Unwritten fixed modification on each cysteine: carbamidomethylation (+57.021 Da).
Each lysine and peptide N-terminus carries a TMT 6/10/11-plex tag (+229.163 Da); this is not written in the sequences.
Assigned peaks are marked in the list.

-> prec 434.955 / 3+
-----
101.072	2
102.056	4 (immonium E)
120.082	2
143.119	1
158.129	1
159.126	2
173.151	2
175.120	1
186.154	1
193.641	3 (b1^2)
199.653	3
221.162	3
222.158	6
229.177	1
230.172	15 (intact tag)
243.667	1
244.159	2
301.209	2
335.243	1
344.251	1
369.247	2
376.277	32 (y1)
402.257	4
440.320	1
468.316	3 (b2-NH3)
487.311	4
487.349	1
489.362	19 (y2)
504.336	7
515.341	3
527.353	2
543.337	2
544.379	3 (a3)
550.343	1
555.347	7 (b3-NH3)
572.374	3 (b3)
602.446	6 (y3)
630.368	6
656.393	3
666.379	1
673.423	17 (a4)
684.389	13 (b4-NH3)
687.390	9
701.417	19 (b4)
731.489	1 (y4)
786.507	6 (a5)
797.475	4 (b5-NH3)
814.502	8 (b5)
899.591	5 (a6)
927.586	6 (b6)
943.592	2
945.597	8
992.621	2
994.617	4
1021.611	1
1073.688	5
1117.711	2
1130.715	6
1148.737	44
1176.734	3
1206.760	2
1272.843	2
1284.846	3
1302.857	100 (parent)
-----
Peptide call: RVSELLK
Posterior probability: 99%
Formula: C53[13C]8H109N13[15N]2O15
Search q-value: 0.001
Protein: Asparaginase (ansA, Q0KAG0)
Residues whose order the peaks leave open: V2-S3

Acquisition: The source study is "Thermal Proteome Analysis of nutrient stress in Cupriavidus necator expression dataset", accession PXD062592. Sample source (organism): Cupriavidus necator H16. Enzyme used for proteolysis: trypsin. Instrument = Q Exactive. Charge deconvolution was applied to those fragments whose charge was readable.